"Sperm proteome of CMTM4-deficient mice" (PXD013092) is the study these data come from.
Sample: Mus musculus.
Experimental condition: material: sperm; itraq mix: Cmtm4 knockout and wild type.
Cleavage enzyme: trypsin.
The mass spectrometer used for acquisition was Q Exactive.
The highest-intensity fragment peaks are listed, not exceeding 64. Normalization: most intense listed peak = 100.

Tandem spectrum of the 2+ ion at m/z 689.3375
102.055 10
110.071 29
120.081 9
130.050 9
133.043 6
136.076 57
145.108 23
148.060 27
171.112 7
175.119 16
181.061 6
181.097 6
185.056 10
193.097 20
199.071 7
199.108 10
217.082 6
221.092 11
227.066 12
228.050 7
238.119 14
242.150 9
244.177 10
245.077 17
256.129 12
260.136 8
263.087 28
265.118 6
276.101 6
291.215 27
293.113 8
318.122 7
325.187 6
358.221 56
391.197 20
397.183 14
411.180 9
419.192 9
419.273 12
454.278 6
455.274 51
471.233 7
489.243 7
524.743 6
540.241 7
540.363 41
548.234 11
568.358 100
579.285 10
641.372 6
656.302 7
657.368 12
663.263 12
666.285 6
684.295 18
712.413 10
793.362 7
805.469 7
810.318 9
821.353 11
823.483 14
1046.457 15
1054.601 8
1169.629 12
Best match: [+144.1021]-VNPLPTGYEDE
Certainty: very high, 99%
Molecular formula: C58[13C]3H92N13[15N]O22; Monoisotopic mass: 1376.6582 Da; Precursor error: +1.7 ppm; Cleavages seen: 7 of 10; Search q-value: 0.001; Protein match: Cytochrome c oxidase subunit 6A1, mitochondrial (Cox6a1, P43024); Species: Mus musculus; Measured neutral mass: 1376.660 Da
Assigned peaks:
| m/z | ion |
|---|---|
| 102.055 | Imm-E |
| 130.050 | y1-H2O |
| 136.076 | Imm-Y |
| 145.108 | tag ion |
| 148.060 | y1 |
| 238.119 | int PTG-H2O |
| 244.177 | b1 |
| 245.077 | y2-H2O |
| 256.129 | int PTG |
| 263.087 | y2 |
| 325.187 | int NPL |
| 358.221 | b2 |
| 419.192 | int PTGY |
| 455.274 | b3 |
| 540.363 | a4 |
| 548.234 | int PTGYE |
| 568.358 | b4 |
| 663.263 | int PTGYED |
| 805.469 | b7-H2O |
| 810.318 | y7 |
| 823.483 | b7 |